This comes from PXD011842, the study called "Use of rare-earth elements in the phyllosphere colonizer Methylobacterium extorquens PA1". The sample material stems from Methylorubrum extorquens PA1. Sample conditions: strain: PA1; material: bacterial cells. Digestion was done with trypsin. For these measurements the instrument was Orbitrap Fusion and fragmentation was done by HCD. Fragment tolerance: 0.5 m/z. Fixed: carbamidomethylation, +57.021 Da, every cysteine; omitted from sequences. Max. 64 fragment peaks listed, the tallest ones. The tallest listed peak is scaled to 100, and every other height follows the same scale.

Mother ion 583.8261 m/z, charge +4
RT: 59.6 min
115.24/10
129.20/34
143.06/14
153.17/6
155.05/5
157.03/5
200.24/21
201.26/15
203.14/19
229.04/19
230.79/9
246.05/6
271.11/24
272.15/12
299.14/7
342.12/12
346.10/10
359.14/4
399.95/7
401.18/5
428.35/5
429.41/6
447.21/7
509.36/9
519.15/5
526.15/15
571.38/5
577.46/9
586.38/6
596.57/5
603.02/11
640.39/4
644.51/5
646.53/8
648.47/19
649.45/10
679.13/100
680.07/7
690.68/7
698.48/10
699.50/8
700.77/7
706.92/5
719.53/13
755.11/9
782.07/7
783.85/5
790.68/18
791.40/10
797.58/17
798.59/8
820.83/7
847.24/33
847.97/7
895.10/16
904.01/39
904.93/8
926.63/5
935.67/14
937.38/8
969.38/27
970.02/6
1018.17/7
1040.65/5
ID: AAGVPMIIAINKIDKPDANPQR - 99%
Elemental formula: C102H174N30O30S
Calculated monoisotopic mass: 2331.2733 Da
Mass error: +0.9 ppm
Share of listed intensity explained: 44%
Bonds covered: 11 of 21
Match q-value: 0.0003
Source protein: Translation initiation factor IF-2 (infB, A0A2N9AQR3)
Protein's organism: Methylorubrum extorquens
Observed mass: 2331.275 Da
Order not fixed by the main ion series: N11-I13, D14-K15, P16-R22
Assignments: a2+ (115.24), b2+ (143.06), b3+ (200.24), b4+ (299.14), b6-H2O+ (509.36), y16+++ (603.02), b7+ (640.39), y18+++ (679.13), y12++ (698.48), y13++ (755.11), y14++ (790.68), y7+ (797.58), y7+ isotope (798.59), y15++ (847.24), y16++ (904.01), y17++ (969.38), y9+ (1040.65)